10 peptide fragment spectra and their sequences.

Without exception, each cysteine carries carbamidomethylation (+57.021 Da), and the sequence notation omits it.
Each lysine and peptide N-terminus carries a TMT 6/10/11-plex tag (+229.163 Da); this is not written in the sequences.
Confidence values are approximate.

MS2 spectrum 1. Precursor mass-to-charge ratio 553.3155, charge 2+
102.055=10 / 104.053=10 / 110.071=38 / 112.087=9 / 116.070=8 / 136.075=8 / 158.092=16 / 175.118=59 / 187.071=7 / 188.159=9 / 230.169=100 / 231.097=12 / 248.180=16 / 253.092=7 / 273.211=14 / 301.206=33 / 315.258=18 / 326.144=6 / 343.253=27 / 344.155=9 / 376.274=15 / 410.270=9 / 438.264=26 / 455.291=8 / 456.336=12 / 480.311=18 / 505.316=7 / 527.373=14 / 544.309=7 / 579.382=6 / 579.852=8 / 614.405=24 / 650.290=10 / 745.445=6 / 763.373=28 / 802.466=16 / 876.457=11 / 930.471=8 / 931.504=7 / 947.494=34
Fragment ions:
y1 +R	175.118
y6	650.290
y7 +L	763.373
b1 +I	343.253
b2 +L	456.336
b3 +A	527.373
b4 +S	614.405
b5 +M	745.445
b6 +G	802.466
b7 +E	931.504
y1-NH3	158.092
y3-NH3	344.155
a1	315.258
precursor-H2O 2+	544.309
imm E	102.055
imm M	104.053
imm R-NH3	112.087
tag ion	230.169
Peptide candidates:
- ILASMGER, probability 99%

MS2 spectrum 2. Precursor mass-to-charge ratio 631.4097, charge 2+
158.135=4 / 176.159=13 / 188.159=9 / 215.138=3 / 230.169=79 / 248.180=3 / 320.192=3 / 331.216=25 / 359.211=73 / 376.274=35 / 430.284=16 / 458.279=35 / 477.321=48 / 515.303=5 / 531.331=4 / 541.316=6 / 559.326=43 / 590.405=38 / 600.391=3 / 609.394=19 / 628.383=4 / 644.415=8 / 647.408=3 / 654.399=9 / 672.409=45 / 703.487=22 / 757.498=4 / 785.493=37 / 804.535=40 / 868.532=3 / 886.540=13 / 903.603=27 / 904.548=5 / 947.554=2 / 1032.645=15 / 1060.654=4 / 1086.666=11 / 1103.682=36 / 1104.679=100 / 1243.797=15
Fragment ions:
y1 +K	376.274
y2 +T	477.321
y3 +L	590.405
y4 +L	703.487
y5 +T	804.535
y6 +V	903.603
b1 +E	359.211
b2 +V	458.279
b3 +T	559.326
b4 +L	672.409
b5 +L	785.493
b6 +T	886.540
b3-H2O	541.316
b4-H2O	654.399
b6-H2O	868.532
a1	331.216
a2	430.284
a3	531.331
a4	644.415
a5	757.498
internal TL	215.138
tag ion	230.169
Peptide candidates:
- EVTLLTK, probability 99%

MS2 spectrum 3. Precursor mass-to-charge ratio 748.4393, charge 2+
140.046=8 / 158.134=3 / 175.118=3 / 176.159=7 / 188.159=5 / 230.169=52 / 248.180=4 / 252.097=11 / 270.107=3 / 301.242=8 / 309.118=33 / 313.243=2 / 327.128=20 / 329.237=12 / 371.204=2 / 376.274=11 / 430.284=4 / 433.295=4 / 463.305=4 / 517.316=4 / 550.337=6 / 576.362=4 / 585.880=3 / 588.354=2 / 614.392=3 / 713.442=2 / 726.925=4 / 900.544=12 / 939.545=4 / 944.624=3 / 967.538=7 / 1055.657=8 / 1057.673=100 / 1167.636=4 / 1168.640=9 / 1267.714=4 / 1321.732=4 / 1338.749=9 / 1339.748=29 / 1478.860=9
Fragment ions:
y1 +K	376.274
y2 +S	463.305
y3 +S	550.337
y10	1167.636
b1 +V	329.237
b2 +T	430.284
b3 +S	517.316
b4 +A	588.354
a1	301.242
tag ion	230.169
Peptide candidates:
- VTSATGSLSSK, probability 90%

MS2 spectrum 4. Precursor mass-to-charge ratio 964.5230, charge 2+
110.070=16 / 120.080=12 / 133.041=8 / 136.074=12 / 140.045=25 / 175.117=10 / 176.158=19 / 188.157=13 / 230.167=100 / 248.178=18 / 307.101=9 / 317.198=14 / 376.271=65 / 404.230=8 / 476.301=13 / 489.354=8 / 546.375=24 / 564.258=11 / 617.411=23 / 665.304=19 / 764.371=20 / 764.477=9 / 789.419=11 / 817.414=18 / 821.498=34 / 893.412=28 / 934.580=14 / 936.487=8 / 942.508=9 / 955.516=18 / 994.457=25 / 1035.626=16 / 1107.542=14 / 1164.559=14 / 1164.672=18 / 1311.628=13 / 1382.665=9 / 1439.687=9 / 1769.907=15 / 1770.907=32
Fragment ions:
y1 +K	376.271
y2 +I	489.354
y3 +G	546.375
y4 +A	617.411
y5 +F	764.477
y6 +G	821.498
y7 +L	934.580
y8 +T	1035.626
y9 +E	1164.672
b1 +S	317.198
b2 +S	404.230
b3 +C	564.258
b4 +T	665.304
b5 +V	764.371
b6 +E	893.412
b7 +T	994.457
b8 +L	1107.542
b9 +G	1164.559
b10 +F	1311.628
b11 +A	1382.665
b12 +G	1439.687
precursor-H2O 2+	955.516
imm F	120.080
imm C(cam)	133.041
tag ion	230.167
Peptide candidates:
- SSCTVETLGFAGIK, probability 99%

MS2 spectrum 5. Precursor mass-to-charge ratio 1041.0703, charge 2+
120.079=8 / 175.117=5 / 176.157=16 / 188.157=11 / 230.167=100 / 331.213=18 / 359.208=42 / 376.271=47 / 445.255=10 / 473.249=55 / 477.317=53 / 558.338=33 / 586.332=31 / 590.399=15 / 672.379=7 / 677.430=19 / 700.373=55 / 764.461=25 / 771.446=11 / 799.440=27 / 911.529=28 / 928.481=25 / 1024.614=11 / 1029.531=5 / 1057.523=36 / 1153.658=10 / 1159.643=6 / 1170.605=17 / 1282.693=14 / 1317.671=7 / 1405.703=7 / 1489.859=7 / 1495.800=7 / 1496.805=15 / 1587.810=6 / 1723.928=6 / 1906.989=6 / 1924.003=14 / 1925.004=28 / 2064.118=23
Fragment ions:
y1 +K	376.271
y2 +T	477.317
y3 +I	590.399
y4 +S	677.430
y5 +S	764.461
y6 +F	911.529
y7 +I	1024.614
y8 +E	1153.658
y9 +E	1282.693
y11 +NV	1495.800
b1 +E	359.208
b2 +N	473.249
b3 +I	586.332
b4 +N	700.373
b5 +V	799.440
b6 +E	928.481
b7 +E	1057.523
b8 +I	1170.605
b9 +F	1317.671
a1	331.213
a2	445.255
a3	558.338
a4	672.379
a5	771.446
a7	1029.531
imm F	120.079
tag ion	230.167
Peptide candidates:
- ENINVEEIFSSITK, probability 99%

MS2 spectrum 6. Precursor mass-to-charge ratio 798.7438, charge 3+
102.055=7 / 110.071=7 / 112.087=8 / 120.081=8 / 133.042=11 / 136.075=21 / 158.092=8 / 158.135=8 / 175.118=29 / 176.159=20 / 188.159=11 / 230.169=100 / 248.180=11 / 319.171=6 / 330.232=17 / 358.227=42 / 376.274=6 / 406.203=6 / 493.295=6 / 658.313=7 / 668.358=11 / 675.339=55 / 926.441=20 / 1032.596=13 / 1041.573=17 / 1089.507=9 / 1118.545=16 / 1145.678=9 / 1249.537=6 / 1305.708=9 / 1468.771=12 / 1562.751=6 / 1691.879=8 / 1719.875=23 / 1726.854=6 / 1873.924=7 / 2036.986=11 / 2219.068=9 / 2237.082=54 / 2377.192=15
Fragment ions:
y1 +R	175.118
y3 +GS	319.171
y4 +S	406.203
y7 +PAT	675.339
y8 +K	1032.596
y9 +L	1145.678
y10 +C	1305.708
y11 +Y	1468.771
y13 +EE	1726.854
y14 +F	1873.924
y15 +Y	2036.986
b1 +Q	358.227
b3 +YF	668.358
b5 +EE	926.441
b6 +Y	1089.507
b7 +C	1249.537
b9 +LK	1719.875
y1-NH3	158.092
y7-NH3	658.313
a1	330.232
a2	493.295
a9	1691.879
imm E	102.055
imm R-NH3	112.087
imm F	120.081
imm C(cam)	133.042
imm Y	136.075
tag ion	230.169
Peptide candidates:
- QYFEEYCLKPATSGSR, probability 99%

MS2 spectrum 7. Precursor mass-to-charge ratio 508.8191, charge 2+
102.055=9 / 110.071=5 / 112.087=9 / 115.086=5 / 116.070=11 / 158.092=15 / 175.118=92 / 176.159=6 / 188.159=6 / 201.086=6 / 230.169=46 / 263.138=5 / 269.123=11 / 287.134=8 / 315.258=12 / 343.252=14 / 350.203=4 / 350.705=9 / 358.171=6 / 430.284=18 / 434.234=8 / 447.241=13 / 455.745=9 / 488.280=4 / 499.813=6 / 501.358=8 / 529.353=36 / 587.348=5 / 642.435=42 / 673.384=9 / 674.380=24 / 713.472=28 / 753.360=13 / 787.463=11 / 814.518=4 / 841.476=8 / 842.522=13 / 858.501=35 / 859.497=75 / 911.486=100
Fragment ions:
y1 +R	175.118
y4 +LAE	488.280
y5 +V	587.348
y6 +S	674.380
b1 +L	343.252
b2 +S	430.284
b3 +V	529.353
b4 +L	642.435
b5 +A	713.472
b6 +E	842.522
y1-NH3	158.092
y2-NH3	287.134
y3-NH3	358.171
a1	315.258
a3	501.358
a6	814.518
precursor-H2O 2+	499.813
internal AE	201.086
imm E	102.055
imm R-NH3	112.087
tag ion	230.169
Peptide candidates:
- LSVLAER, probability 99%

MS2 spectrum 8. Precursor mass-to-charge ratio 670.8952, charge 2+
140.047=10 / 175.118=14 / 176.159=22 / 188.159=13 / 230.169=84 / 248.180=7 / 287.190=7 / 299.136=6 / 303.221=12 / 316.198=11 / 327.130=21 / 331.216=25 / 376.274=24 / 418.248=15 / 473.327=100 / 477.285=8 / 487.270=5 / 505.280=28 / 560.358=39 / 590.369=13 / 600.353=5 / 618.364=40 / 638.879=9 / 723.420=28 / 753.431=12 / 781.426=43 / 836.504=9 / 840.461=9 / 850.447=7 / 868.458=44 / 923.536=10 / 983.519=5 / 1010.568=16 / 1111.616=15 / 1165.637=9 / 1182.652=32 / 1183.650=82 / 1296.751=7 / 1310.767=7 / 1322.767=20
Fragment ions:
y1 +K	376.274
y2 +P	473.327
y3 +S	560.358
y4 +Y	723.420
y5 +L	836.504
y6 +S	923.536
y7 +S	1010.568
b1 +T	331.216
b2 +S	418.248
b3 +S	505.280
b4 +L	618.364
b5 +Y	781.426
b6 +S	868.458
b3-H2O	487.270
b4-H2O	600.353
b6-H2O	850.447
a1	303.221
a3	477.285
a4	590.369
a5	753.431
a6	840.461
tag ion	230.169
Peptide candidates:
- TSSLYSPK, probability 99%

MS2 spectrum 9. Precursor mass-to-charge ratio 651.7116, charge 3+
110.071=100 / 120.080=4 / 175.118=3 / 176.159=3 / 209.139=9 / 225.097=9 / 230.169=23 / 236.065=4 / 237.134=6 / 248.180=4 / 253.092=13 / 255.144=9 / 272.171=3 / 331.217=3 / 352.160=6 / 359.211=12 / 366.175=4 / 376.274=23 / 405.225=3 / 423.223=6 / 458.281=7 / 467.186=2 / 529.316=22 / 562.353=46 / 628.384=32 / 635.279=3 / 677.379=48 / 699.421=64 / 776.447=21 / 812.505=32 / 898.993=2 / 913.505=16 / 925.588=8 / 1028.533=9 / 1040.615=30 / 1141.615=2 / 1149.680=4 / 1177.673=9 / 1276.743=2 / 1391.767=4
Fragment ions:
y1 +K	376.274
y2 +W	562.353
y3 +D	677.379
y4 +V	776.447
y5 +H	913.505
y6 +D	1028.533
y7 +I	1141.615
b1 +E	359.211
b2 +V	458.281
b3 +A	529.316
b4 +V	628.384
b5 +A	699.421
b6 +I	812.505
b7 +I	925.588
b8 +D	1040.615
b9 +H	1177.673
b10 +V	1276.743
b11 +D	1391.767
a1	331.217
a9	1149.680
internal HV-CO	209.139
internal DH-CO	225.097
internal HV	237.134
internal DH	253.092
internal DHV	352.160
internal IDH	366.175
internal DHVD	467.186
imm H	110.071
tag ion	230.169
Peptide candidates:
- EVAVAIIDHVDWK, probability 99%

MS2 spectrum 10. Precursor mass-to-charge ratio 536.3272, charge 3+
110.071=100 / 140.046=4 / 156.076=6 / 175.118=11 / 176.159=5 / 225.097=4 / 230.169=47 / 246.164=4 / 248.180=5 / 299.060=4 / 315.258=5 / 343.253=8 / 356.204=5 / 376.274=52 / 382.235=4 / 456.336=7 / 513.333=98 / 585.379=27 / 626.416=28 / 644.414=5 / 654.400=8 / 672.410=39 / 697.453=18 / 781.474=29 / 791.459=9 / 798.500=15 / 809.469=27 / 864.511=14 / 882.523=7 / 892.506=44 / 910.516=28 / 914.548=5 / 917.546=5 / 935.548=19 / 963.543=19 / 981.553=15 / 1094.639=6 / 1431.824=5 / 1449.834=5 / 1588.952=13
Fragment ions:
y1 +K	376.274
y2 +H	513.333
y3 +L	626.416
y4 +A	697.453
y5 +T	798.500
b1 +I	343.253
b2 +L	456.336
b3 +E	585.379
b4 +S	672.410
b5 +H	809.469
b6 +T	910.516
b7 +A	981.553
b8 +L	1094.639
y5-NH3	781.474
y6-H2O	917.546
b4-H2O	654.400
b5-H2O	791.459
b6-H2O	892.506
b7-H2O	963.543
a1	315.258
a4	644.414
a6	882.523
internal SH	225.097
imm H	110.071
tag ion	230.169
Peptide candidates:
- ILESHTALHK, probability 99%

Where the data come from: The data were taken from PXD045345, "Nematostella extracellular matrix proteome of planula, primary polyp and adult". The material is from Nematostella vectensis. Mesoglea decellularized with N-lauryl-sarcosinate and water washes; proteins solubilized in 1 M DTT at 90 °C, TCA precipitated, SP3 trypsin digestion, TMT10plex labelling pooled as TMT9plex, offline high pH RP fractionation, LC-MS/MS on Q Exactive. Digestion of the proteins employed trypsin. Tandem mass spectra were obtained on Q Exactive.